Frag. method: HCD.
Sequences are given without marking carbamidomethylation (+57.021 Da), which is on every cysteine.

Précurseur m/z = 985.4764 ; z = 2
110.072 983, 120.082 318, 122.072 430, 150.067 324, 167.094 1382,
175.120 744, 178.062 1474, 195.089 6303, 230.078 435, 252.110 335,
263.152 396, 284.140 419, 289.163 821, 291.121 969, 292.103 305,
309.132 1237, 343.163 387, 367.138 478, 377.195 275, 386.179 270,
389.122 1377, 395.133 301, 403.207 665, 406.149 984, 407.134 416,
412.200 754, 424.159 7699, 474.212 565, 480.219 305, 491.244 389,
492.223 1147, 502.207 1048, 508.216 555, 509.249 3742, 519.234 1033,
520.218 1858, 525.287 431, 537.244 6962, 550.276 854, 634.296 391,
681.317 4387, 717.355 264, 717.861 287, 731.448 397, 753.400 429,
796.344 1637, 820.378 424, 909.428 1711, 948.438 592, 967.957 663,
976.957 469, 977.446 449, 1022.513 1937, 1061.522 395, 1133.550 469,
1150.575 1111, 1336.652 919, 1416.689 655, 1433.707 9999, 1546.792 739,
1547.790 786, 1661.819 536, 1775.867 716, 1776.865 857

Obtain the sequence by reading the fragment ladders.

A neutral mass of 1968.938 Da follows from the precursor at m/z 985.4764 with charge 2+.

y series read C-terminus first; origin at water plus a proton (19.018):
y1 175.120: +156.102 = R
y2 289.163: +114.043 = N
y3 403.207: +114.044 = N
y4 550.276: +147.069 = F
y5 681.317: +131.041 = M
y6 796.344: +115.027 = D
y7 909.428: +113.084 = L/I
y8 1022.513: +113.085 = L/I
y9 1150.575: +128.062 = Q
y10 1336.652: +186.077 = W
y11 1433.707: +97.055 = P
y12 1546.792: +113.085 = L/I
y13 1661.819: +115.027 = D
y14 1775.867: +114.048 = N
Last y ion to MH+: 194.08 = a mass that would fit G + H

b ladder (N-terminus first), start = proton (1.007):
b2 195.089: +194.082 = a mass that would fit G + H
b3 309.132: +114.043 = N
b4 424.159: +115.027 = D
b5 537.244: +113.085 = L/I
b6 634.296: +97.052 = P
b7 820.378: +186.082 = W
b8 948.438: +128.060 = Q
b9 1061.522: +113.084 = L/I

That gives <194.082>NDLPWQLLDMFNNR; these steps do not settle the rest. L is written for L/I.

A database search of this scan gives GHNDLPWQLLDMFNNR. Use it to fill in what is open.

194.082: GH, 194.080 by calculation
The whole peptide comes to 1968.926 Da, against 1968.938 measured.

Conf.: confident
Fragment assignments:
1433.707  y11
424.159  b4
537.244  b5
195.089  b2
681.317  y5
509.249  a5
1022.513  y8
520.218  b5-17
909.428  y7
796.344  y6
167.094  a2
309.132  b3
1150.575  y9
519.234  b5-18
406.149  b4-18
110.072  immonium H
291.121  b3-18
1336.652  y10
1776.865  y14 M+1
550.276  y4
289.163  y2
1547.790  y12 M+1
412.200  int(PWQ)
175.120  y1
1546.792  y12
1775.867  y14
403.207  y3
1416.689  y11-17
948.438  b8
1661.819  y13
367.138  int(HND)
1133.550  y9-17
976.957  parent-17(2+)
230.078  int(ND)
525.287  int(LPWQ)
753.400  int(PWQLLD)
820.378  b7
284.140  int(PW)
407.134  b4-17
1061.522  b9
634.296  b6
343.163  int(NDL)
252.110  int(HN)
120.082  immonium F
292.103  b3-17
480.219  int(HNDL)
717.861  y11(2+) M+1
386.179  y3-17
717.355  y11(2+)